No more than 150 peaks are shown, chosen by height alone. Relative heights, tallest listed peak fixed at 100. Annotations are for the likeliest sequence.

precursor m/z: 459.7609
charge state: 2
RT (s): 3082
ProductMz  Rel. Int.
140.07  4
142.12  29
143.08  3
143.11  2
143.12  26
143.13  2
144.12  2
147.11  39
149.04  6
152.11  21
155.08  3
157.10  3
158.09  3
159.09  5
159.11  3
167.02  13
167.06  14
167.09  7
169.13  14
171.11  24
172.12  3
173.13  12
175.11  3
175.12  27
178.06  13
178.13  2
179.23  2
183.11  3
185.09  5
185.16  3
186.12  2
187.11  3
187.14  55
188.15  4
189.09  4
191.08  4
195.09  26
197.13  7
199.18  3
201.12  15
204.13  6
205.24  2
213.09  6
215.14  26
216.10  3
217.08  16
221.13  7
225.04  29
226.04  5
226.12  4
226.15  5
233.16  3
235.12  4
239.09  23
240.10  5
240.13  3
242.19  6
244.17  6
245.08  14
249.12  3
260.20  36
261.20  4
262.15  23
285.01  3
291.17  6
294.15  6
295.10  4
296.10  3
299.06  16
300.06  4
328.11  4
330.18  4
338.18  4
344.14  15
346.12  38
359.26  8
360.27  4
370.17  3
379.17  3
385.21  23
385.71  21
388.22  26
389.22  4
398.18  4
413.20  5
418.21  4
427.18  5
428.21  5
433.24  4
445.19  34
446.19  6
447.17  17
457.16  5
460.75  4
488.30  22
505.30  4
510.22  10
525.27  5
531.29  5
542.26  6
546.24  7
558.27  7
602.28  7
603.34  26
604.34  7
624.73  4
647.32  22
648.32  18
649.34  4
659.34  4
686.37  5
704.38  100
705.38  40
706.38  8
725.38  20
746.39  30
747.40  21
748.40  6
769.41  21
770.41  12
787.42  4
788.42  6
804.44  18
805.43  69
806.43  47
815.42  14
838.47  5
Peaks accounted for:
147.11 → y1+
187.14 → a2+
188.15 → a2+ M+1
197.13 → b2-H2O+
215.14 → b2+
242.19 → y2-H2O+
260.20 → y2+
261.20 → y2+ M+1
328.11 → internal TDE-H2O
344.14 → internal DEV
346.12 → internal TDE
359.26 → y3+
360.27 → y3+ M+1
413.20 → b4-H2O+
445.19 → internal TDEV
446.19 → internal TDEV M+1
447.17 → internal TTDE
488.30 → y4+
603.34 → y5+
604.34 → y5+ M+1
686.37 → y6-H2O+
704.38 → y6+
705.38 → y6+ M+1
706.38 → y6+ M+2
787.42 → y7-H2O+
805.43 → y7+
806.43 → y7+ M+1
Rank 1: LTTDEVIK
ID confidence: 99%
PTMs: none; Chemical formula: C40H71N9O15; Monoisotopic mass: 917.5070 Da; Error: +0.3 ppm; Share of listed intensity explained: 41%; Bonds covered: 7 of 7; Protein's organism: Rattus norvegicus; Observed mass: 917.507 Da; Stretches of unproven order: none

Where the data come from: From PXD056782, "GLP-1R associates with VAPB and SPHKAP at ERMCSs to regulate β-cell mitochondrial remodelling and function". The sample was sourced from Rattus norvegicus. Recorded for this sample: material: beta cell line (insulinoma cells); extract: anti-FLAG co-immunoprecipitate, on-bead tryptic digest. Protease used: trypsin. Note that the data were acquired on Q Exactive with HCD fragmentation.